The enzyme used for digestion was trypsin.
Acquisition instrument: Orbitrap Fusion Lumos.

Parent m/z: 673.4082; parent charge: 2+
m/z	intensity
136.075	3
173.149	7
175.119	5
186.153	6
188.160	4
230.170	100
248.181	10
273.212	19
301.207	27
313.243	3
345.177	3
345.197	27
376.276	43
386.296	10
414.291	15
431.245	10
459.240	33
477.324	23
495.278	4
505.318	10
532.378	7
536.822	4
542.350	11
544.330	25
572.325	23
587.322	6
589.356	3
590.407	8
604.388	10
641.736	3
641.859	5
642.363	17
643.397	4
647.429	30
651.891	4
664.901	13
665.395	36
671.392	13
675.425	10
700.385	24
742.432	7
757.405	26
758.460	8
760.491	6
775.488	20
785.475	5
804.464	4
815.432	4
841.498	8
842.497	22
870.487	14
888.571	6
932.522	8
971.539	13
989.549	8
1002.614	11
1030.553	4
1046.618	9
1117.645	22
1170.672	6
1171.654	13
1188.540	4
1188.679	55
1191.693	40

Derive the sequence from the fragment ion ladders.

For precursor m/z 673.4082 and charge 2+: neutral mass 1344.802 Da.

The y ladder begins at 19.018 (water plus a proton) and is read from the C-terminus:
y1 376.276: +357.258 = K(+229.16)
y2 505.318: +129.042 = E
y3 604.388: +99.070 = V
y4 675.425: +71.037 = A
y5 804.464: +129.039 = E
y6 932.522: +128.058 = Q
Gap from the last y ion to MH+: 413.29 = a gap, perhaps A + L/I, after taking off the terminal +229.16

b series (read from the N-terminus; start 1.007, a proton):
b1 301.207: +300.200 = A with the terminal +229.16
b2 414.291: +113.084 = L/I
b3 542.350: +128.059 = Q
b4 671.392: +129.042 = E
b5 742.432: +71.040 = A
b6 841.498: +99.066 = V
From the end of the b ladder to the whole peptide (MH+, less water): 486.30 = a gap, perhaps E + K(+229.16)

The assignment is (+229.16)-AIQEAVEK(+229.16), and calculation gives its mass as 1344.802 Da. Note that the steps do not separate L from I.

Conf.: secure
Identified fragments: {"tag ion": 230.17, "y1": 376.28, "b1": 301.21, "a1": 273.21, "b2": 414.29, "b4": 671.39, "p-NH3^2": 664.90, "b3": 542.35, "y2": 505.32, "y3": 604.39, "y4": 675.43, "a2": 386.30, "b6": 841.50, "y6": 932.52, "b5": 742.43, "y5": 804.46, "a4": 643.40}